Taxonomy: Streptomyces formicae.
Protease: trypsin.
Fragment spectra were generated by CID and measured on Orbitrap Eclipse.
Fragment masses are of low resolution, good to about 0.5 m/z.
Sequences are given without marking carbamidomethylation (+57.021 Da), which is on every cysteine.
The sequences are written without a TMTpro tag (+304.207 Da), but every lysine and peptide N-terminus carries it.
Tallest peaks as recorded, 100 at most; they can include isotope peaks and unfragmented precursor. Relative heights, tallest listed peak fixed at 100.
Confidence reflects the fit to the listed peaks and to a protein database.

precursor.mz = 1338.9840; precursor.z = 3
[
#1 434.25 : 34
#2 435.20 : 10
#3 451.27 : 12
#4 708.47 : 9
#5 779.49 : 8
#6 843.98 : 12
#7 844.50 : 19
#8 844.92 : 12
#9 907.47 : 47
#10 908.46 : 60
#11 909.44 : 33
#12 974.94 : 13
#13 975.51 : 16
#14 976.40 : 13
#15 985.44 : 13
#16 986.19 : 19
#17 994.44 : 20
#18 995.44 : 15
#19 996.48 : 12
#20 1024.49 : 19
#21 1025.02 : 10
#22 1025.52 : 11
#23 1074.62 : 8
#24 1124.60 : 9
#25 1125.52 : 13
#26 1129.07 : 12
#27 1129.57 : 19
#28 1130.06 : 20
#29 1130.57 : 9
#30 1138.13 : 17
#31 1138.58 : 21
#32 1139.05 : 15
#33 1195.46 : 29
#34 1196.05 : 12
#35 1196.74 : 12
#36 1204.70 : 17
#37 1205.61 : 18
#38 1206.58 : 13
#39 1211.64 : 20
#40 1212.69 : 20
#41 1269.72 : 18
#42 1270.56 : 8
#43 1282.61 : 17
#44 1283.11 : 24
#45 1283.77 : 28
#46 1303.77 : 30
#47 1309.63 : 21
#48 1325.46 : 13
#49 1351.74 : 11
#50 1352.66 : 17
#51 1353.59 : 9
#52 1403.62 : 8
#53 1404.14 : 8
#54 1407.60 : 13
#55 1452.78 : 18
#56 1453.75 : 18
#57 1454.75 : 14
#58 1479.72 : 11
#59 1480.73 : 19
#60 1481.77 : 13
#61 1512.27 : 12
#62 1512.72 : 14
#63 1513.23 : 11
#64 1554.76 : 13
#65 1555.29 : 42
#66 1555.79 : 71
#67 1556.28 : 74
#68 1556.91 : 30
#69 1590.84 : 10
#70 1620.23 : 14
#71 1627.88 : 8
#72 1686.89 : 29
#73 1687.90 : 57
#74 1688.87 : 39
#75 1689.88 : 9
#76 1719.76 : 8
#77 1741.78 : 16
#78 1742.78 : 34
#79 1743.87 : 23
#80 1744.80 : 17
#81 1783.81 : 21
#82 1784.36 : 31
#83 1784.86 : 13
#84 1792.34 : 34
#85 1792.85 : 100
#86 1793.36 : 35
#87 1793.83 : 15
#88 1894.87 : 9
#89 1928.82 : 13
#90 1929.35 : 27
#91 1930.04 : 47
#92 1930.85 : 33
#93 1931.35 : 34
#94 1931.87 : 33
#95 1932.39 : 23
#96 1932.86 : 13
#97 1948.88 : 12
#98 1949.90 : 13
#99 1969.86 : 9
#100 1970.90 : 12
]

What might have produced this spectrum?
- EPCTDSPLFQFDQVVCTPHLGASTDEAQEK | almost certain, 99%

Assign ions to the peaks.
b1: 434.25
b1 isotope: 435.20
y1: 451.27
y3: 708.47
y4: 779.49
y13^2+: 843.98
b5: 907.47
y5: 908.46
y5 isotope: 909.44
b6: 994.44
b6 isotope: 995.44
y16^2+: 1024.49
y7: 1124.60
y19^2+: 1195.46
b8 or b18-H2O^2+: 1204.70
y8: 1211.64
b9: 1351.74
y11: 1452.78
y11 isotope: 1453.75
b10: 1479.72
y13: 1686.89
b12: 1741.78
y28^2+: 1742.78

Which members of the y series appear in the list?
y1, y3, y4, y5, y7, y8, y11, y13, y16, y19 and y28.

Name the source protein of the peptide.
D-3-phosphoglycerate dehydrogenase (KY5_5674, A0A291QGG2), residues 266 to 295.

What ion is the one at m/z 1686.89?
m/z: 1686.89 | Ion: y13 | Description: the last 13 residues (PHLGASTDEAQEK), charge 1+